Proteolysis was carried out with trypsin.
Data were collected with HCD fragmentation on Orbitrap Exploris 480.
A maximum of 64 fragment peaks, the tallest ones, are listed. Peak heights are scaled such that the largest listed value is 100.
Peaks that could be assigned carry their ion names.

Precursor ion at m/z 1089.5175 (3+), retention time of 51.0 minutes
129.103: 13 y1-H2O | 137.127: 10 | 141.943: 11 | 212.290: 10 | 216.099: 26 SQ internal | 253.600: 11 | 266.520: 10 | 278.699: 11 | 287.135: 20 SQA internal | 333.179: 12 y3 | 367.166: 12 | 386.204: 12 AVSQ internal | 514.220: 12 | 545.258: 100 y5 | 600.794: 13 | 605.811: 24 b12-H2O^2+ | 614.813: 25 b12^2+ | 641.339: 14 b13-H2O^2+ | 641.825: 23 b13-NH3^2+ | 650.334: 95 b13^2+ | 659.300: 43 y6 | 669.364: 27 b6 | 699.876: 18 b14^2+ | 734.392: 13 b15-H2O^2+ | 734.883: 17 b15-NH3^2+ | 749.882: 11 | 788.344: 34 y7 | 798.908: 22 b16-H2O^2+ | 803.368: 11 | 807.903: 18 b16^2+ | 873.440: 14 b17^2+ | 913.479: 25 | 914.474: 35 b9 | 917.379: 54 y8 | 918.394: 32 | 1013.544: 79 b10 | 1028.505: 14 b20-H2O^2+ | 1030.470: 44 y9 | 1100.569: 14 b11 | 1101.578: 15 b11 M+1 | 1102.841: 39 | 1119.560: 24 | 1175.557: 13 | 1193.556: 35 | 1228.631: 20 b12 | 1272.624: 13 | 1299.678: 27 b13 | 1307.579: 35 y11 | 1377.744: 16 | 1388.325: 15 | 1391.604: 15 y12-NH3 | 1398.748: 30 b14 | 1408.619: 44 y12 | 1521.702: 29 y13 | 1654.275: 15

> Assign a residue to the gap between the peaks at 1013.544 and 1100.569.
That is a gap of 87.025, so it matches serine (S) (residue mass 87.032).

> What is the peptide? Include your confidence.
LGNREVSSAVSQAVSEMLTNYLEENPDDAK, probability 90%

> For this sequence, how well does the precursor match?
The m/z should be 1089.5209 in theory, so the error is -3.1 ppm.

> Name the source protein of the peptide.
DNA gyrase subunit B (gyrB, F0RGC0, Cellulophaga lytica), residues 350 to 379.

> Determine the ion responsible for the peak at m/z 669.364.
The peak at m/z 669.364 belongs to b6, i.e. the first 6 residues (LGNREV), charge 1+.